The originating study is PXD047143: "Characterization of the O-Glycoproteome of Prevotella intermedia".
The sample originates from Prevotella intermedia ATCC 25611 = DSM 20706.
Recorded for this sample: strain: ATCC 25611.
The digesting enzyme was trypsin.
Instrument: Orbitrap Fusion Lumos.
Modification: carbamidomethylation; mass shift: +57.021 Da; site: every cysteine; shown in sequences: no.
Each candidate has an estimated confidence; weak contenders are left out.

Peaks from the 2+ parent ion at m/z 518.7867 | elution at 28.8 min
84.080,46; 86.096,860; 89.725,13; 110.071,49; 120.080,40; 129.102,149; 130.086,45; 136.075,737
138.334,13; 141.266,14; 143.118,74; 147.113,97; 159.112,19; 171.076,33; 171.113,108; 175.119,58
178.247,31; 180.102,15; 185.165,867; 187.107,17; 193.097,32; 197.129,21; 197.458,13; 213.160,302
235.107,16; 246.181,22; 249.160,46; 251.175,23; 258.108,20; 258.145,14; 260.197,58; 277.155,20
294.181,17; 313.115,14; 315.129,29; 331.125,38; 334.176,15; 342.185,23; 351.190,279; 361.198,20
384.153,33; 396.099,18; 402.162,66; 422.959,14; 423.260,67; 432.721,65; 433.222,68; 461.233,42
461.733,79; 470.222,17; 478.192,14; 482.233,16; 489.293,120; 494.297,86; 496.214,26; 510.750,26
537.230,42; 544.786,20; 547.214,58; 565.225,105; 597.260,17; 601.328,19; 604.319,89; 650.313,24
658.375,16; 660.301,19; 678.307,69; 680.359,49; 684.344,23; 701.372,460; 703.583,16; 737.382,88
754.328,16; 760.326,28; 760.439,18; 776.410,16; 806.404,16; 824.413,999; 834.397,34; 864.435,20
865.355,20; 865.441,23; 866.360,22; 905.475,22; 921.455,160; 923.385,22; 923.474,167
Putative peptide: IVSGGEAYLK
Posterior probability: 99%
Close rivals: none
PTMs: none; Chemical formula: C47H77N11O15; Calculated mass: 1035.5601 Da; Share of listed intensity explained: 63%; Bonds covered: 8 of 9; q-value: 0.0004; Neutral mass: 1035.559 Da
Peak identities: [(147.11, "y1"), (260.20, "y2"), (423.26, "y3"), (494.30, "y4"), (680.36, "y6"), (737.38, "y7"), (824.41, "y8"), (923.47, "y9"), (213.16, "b2"), (129.10, "y1-H2O"), (130.09, "y1-NH3"), (806.40, "y8-H2O"), (905.48, "y9-H2O"), (185.17, "a2"), (159.11, "internal VS-CO"), (187.11, "internal VS"), (235.11, "internal AY"), (249.16, "internal YL-CO"), (258.11, "internal GEA"), (277.16, "internal YL"), (315.13, "internal GGEA"), (331.13, "internal SGGE"), (84.08, "Imm-K-NH3"), (86.10, "Imm-L/I"), (136.08, "Imm-Y")]
Probable co-eluting peptide: IGYPDKWR (2+), giving b2 171.11, y1 175.12, b3 334.18, y2 361.20, y3 489.29, y4 604.32, y5 701.37, y6 864.44, y7 921.46